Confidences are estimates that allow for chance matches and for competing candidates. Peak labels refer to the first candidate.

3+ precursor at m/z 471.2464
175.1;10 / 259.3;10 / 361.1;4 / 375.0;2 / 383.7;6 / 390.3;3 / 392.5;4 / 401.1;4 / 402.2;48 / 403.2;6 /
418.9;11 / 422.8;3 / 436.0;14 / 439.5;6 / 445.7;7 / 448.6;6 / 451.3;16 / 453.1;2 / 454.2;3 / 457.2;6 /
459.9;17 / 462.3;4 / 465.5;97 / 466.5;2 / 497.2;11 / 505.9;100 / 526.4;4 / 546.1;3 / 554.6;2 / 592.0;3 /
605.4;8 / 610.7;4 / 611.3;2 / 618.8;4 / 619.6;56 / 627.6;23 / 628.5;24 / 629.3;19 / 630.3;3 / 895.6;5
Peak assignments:
| m/z | ion |
|---|---|
| 505.9 | y8++ |
| 465.5 | prec-H2O+++ |
| 619.6 | b9++ |
| 402.2 | b2 |
| 259.3 | a1 or y4++ |
| 175.1 | y1 |
| 403.2 | b2 isotope |
| 895.6 | b6 |
| 392.5 | y6++ |
| 526.4 | b7++ |
| 361.1 | y3 |
| 611.3 | b4-H2O |
ID: (+229.16)-GDINHERGER (prob. 0.99)
Molecular formula: C54[13C]4H95N20[15N]O20; Precursor error: +0.5 ppm; Matched intensity: 61%; Backbone bonds with an ion: 5 of 9; From protein: Sodium/potassium-transporting ATPase subunit beta-1 (Atp1b1, P14094); Observed mass: 1410.717 Da

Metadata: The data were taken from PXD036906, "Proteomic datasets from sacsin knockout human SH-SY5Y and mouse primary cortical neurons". In terms of species, the sample is from Mus musculus. Digestion enzyme: trypsin. The data were collected using CID fragmentation. Expect fragment mass errors of up to 0.5 m/z.